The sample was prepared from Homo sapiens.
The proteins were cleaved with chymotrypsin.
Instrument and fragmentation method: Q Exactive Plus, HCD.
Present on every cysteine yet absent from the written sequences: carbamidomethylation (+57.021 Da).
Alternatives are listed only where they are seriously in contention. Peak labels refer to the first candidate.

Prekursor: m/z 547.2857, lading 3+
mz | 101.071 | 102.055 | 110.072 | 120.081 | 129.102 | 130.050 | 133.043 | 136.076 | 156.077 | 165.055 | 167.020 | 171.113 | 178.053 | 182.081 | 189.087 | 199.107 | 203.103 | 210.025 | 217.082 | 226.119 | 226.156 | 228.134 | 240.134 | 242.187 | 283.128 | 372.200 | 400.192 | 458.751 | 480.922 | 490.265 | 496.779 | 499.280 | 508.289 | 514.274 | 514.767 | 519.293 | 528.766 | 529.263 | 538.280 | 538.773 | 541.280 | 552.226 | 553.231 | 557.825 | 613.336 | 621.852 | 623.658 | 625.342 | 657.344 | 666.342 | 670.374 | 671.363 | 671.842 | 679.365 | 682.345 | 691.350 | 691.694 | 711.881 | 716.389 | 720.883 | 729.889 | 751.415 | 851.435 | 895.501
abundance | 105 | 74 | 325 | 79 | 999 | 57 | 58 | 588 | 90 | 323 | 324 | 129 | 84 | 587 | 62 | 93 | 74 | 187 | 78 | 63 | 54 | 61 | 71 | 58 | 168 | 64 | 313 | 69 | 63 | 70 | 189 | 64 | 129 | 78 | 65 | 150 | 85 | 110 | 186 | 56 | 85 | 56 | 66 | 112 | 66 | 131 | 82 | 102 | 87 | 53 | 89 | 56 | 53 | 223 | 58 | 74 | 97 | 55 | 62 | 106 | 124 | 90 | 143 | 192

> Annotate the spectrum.
immonium Q (101.071), immonium E (102.055), immonium Y (136.076), y1 (182.081), y2 (283.128), a3 (372.200), b3 (400.192), b7^2 (458.751), b8-H2O^2 (499.280), b8^2 (508.289), p-H2O^3 (541.280), b9^2 (557.825), b10-NH3^2 (613.336), b10^2 (621.852), b5 (625.342), b11^2 (679.365), b12-H2O^2 (720.883), b12^2 (729.889)

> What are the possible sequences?
RNEPKYKVVQDTY - confident

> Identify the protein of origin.
Hepatocyte growth factor-regulated tyrosine kinase substrate (HGS, O14964), residues 120 to 132.

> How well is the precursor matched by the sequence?
With a calculated m/z of 547.2861, the error comes to -0.8 ppm.

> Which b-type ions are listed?
b3, b5, b7, b8, b9, b10, b11 and b12.

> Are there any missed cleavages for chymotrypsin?
The peptide has 1, after Y6.